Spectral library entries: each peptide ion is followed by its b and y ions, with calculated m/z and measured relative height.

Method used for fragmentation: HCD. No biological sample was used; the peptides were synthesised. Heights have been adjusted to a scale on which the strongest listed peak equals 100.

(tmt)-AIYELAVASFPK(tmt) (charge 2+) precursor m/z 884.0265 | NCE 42
301.21 75 b1
376.28 20 y1
414.29 52 b2
473.33 100 y2
577.35 30 b3
620.40 12 y3
706.40 75 b4
707.43 15 y4
778.47 14 y5
819.48 46 b5
877.53 5 y6
890.52 50 b6
948.57 5 y7
989.59 17 b7
1060.62 8 b8
1061.66 2 y8
1147.66 4 b9
1190.70 2 y9

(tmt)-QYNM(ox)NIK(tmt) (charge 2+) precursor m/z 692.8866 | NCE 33
358.23 100 b1
376.28 83 y1
489.36 19 y2
521.29 36 b2
603.40 27 y3
635.34 29 b3
750.44 8 y4
782.37 5 b4
864.48 12 y5
896.41 11 b5
1009.50 15 b6
1027.54 23 y6

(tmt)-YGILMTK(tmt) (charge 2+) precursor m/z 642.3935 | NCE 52
376.28 24 y1
393.23 49 b1
450.26 100 b2
477.32 15 y2
563.34 40 b3
608.36 8 y3
676.42 12 b4
721.45 3 y4
807.46 1 b5

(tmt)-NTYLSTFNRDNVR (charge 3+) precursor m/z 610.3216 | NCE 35
175.12 70 y1
274.19 10 y2
344.21 21 b1
388.23 80 y3
445.26 55 b2
460.74 9 y7²⁺
503.26 22 y4
608.32 88 b3
611.32 18 y10²⁺
663.85 8 b9²⁺
692.85 9 y11²⁺
721.37 100 b10²⁺
743.38 28 y12²⁺
778.39 57 b11²⁺
808.44 25 b5
827.92 37 b12²⁺
909.49 17 b6